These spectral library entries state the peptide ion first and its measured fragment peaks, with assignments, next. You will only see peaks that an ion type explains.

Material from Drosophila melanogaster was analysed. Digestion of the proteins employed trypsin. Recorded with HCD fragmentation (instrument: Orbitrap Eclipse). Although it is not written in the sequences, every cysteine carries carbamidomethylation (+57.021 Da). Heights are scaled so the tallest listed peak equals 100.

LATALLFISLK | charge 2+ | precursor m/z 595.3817
120.081 <60>[Imm-F] 129.102 <88>[y1-H2O] 130.086 <26>[y1-NH3] 147.113 <47>[y1] 157.133 <88>[a2] 173.092 <35>[internal-AT] 173.128 <55>[internal-IS-CO] 185.128 <84>[b2] 201.123 <28>[internal-IS] 268.166 <32>[b3-H2O]
286.177 <46>[b3] 339.202 <35>[b4-H2O] 347.228 <47>[y3] 460.313 <35>[y4] 529.834 <29>[y10-H2O++] 607.381 <81>[y5] 720.465 <100>[y6] 833.549 <100>[y7] 904.586 <61>[y8] 1005.633 <98>[y9]
1076.671 <44>[y10]
Match probability: 0.99